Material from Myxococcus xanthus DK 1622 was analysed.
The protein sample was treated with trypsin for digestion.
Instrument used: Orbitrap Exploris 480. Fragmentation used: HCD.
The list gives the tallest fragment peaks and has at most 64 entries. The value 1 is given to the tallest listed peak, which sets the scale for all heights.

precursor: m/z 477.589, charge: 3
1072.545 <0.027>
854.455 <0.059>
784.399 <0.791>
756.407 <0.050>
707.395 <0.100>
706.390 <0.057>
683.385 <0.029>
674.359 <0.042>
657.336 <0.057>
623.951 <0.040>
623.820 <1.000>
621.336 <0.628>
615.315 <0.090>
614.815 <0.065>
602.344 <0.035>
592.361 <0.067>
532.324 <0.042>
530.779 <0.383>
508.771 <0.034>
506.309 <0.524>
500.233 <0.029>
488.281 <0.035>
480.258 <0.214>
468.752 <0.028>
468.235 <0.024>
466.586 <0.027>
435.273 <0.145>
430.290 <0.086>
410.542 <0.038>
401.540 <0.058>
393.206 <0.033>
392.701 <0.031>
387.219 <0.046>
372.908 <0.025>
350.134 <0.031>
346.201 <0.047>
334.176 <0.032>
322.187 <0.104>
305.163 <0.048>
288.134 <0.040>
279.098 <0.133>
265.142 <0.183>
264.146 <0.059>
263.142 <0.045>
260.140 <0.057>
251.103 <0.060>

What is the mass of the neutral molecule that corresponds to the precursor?
First m/z − 1.00728, then × 3: 1429.745 Da.

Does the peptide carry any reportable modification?
No modification to report.

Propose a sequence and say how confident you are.
AIWTWVEDVRR
Certainty: very strong, 99%

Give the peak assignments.
- 430.290: y(3)
- 674.359: y(5)
- 387.219: y(6)^2
- 480.258: y(7)^2
- 530.779: y(8)^2
- 623.820: y(9)^2
- 657.336: y(5)-17
- 756.407: y(6)-17
- 614.815: y(9)-18^2
- 615.315: y(9)-18^2 M+1

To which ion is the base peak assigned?
m/z 623.820 = y(9)^2; the last 9 residues (WTWVEDVRR), charge 2+.

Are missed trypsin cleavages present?
1 in total, after R10.

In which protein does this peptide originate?
Phage tail protein (MXAN_4495, Q1D3V9), residues 73 to 83.

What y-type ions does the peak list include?
y3, y5, y6, y7, y8 and y9.